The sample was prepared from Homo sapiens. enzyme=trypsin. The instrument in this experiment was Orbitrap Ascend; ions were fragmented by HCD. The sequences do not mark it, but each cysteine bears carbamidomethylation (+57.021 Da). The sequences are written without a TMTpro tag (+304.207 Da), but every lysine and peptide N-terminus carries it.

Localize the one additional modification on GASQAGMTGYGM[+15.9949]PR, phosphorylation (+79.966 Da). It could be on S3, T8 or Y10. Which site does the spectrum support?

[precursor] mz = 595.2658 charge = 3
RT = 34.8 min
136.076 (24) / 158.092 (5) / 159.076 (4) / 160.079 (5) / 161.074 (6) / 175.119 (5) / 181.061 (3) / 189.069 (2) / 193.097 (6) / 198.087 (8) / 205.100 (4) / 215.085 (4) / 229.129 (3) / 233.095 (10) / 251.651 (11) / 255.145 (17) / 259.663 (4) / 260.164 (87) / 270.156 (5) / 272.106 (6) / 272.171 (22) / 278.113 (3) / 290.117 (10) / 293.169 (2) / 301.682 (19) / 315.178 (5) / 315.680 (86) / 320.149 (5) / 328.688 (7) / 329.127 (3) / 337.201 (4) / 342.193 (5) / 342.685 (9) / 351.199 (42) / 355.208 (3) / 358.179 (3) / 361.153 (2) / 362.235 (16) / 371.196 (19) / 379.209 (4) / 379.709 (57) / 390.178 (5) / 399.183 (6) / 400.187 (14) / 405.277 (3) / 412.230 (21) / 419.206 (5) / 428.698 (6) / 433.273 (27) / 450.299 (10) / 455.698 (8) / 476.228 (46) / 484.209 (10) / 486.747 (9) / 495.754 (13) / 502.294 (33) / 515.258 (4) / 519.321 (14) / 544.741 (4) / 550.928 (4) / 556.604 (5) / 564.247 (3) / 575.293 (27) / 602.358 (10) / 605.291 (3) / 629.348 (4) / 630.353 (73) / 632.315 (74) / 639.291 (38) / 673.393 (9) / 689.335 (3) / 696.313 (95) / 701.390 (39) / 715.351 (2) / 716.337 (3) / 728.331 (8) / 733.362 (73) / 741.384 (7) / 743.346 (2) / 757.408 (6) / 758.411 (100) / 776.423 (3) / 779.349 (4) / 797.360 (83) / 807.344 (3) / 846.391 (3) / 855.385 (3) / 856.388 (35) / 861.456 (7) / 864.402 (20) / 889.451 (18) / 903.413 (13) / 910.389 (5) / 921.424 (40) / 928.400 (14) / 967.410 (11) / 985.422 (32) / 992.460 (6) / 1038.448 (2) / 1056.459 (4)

The site is S3, that is, GAS[+79.9663]QAGMTGYGM[+15.9949]PR. The fragment evidence, y7 at 797.360, b6 at 856.388 and y9 at 985.422, agrees with S3 but not with T8. The assignment to S3 agrees with y5 at 639.291, y6 at 696.313 and y7 at 797.360, while the assignment to Y10 does not.

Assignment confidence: 99%
Fragment ions:
ion	m/z
immonium Y	136.076
y1-17	158.092
internal TG	159.076
internal GM-28	161.074
y1	175.119
internal GM	189.069
internal MT-28	205.100
internal MT-18	215.085
internal MT	233.095
y2-17	255.145
internal GMT-18	272.106
y2	272.171
internal GYG	278.113
internal GMT	290.117
y5^2	320.149
y3-64	355.208
internal AGMT	361.153
b1	362.235
y7-18^2	390.178
y7^2	399.183
a2	405.277
y4-64	412.230
y3	419.206
b2	433.273
y8-18^2	455.698
y4	476.228
y9-18^2	484.209
b3-98	502.294
y5-64	575.293
b4-98	630.353
y6-64	632.315
y5	639.291
y6	696.313
b5-98	701.390
b4	728.331
y7-64	733.362
b6-98	758.411
y7-18	779.349
y7	797.360
b6	856.388
y8-64	864.402
b7-98	889.451
y8-18	910.389
y9-64	921.424
y8	928.400
y9-18	967.410
y9	985.422
y10-64	992.460
y10-18	1038.448
y10	1056.459